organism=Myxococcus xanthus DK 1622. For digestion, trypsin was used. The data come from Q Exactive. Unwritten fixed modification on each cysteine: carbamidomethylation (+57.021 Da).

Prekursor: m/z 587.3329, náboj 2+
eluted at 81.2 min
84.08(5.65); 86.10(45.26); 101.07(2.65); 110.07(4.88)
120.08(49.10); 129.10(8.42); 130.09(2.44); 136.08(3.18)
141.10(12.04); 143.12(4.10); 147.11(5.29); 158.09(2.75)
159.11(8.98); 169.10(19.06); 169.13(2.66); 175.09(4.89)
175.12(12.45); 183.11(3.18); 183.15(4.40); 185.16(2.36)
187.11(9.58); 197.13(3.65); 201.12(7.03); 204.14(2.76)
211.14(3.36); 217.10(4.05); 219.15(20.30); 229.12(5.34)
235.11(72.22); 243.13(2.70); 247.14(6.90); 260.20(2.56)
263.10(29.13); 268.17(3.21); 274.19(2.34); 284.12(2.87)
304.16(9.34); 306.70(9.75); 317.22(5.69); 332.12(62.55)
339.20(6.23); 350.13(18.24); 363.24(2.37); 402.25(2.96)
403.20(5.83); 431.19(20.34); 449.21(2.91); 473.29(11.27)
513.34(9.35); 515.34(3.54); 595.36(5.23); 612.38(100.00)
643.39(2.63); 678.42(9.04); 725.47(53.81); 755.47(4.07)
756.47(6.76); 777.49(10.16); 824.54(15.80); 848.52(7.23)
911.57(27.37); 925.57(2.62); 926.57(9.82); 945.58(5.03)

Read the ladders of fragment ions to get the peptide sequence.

In neutral form, the 2+ precursor at m/z 587.3329 has a mass of 1172.651 Da.

y series, reading in from the C-terminus, initial value water plus a proton (19.018):
y1 175.12: +156.10 = R
y2 274.19: +99.07 = V
y3 402.25: +128.06 = Q
y4 515.34: +113.09 = L/I
y5 612.38: +97.04 = P
y6 725.47: +113.09 = L/I
y7 824.54: +99.07 = V
y8 911.57: +87.03 = S
Remaining mass between the last y ion and MH+: 262.09 = a gap that fits D + F, or M + M (order open)

Beginning at a proton (1.007), read the b ions from the N-terminus:
b2 263.10: +262.09 = a gap that fits D + F, or M + M (order open)
b3 350.13: +87.03 = S
b4 449.21: +99.08 = V

These steps get as far as [gap 262.09]SVLPLQVR, leaving the gaps open. L is written for L/I.

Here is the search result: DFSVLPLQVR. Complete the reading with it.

- DF: calculated 262.095, observed 262.09
The whole peptide comes to 1172.655 Da, against 1172.651 measured.

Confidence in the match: 99%
Explained peaks: 86.10 = imm(L/I); 101.07 = imm(Q); 120.08 = imm(F); 158.09 = y1-NH3; 159.11 = internal-SV-CO; 169.10 = internal-SV-H2O; 175.12 = y1; 183.15 = internal-LP-CO; 187.11 = internal-SV; 211.14 = internal-LP; 235.11 = a2; 263.10 = b2; 274.19 = y2; 306.70 = y5++; 332.12 = b3-H2O; 339.20 = internal-PLQ; 350.13 = b3; 363.24 = y6++; 402.25 = y3; 431.19 = b4-H2O; 449.21 = b4; 515.34 = y4; 595.36 = y5-NH3; 612.38 = y5; 725.47 = y6; 824.54 = y7; 911.57 = y8
Probably co-isolated: VFGIIEPVLGK [z=2] - 147.11 = y1; 204.14 = y2; 247.14 = b2; 304.16 = b3; 317.22 = y3; 513.34 = y5; 755.47 = y7; 925.57 = y9